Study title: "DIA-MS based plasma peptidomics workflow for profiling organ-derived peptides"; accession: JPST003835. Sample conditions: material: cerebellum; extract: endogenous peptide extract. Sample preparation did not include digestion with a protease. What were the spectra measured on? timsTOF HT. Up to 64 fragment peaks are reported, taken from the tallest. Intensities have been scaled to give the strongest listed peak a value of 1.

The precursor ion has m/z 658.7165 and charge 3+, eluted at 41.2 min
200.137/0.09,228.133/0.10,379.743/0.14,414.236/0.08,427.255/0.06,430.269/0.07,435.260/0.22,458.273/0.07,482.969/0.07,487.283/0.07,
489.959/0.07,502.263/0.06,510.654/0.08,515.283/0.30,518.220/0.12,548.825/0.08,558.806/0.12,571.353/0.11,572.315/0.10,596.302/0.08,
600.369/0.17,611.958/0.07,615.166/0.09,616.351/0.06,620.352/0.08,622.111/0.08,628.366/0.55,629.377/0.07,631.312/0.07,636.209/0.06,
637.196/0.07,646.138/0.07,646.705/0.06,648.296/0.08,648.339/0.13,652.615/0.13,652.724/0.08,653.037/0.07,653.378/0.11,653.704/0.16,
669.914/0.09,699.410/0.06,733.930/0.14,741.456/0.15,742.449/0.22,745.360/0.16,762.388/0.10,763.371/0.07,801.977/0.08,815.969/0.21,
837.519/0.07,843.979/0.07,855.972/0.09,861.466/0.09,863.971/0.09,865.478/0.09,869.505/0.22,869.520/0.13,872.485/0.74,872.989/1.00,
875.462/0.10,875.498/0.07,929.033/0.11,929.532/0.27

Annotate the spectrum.
414.236 b4, 515.283 b5, 628.366 b6, 741.456 b7, 869.505 b8, 435.260 b8++, 548.825 b10++, 733.930 b13++, 872.485 b15++, 929.033 b16++, 861.466 y7-NH3, 863.971 b15-NH3++, 600.369 a6, 653.037 precursor-NH3+++, 872.989 b15++ 13C

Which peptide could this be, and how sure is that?
AVKDTILQLNLKEYNLV (99%)

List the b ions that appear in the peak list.
b4, b5, b6, b7, b8, b10, b13, b15 and b16.

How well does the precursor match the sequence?
Theory gives m/z 658.7139; the error is then +4.0 ppm.

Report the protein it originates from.
Guanine nucleotide-binding protein subunit alpha-11 (Gna11, P21278), residues 343 to 359 (shared; other genes: 1).

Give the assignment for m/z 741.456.
m/z 741.456 is assigned as b7, that is, the first 7 residues (AVKDTIL), charge 1+.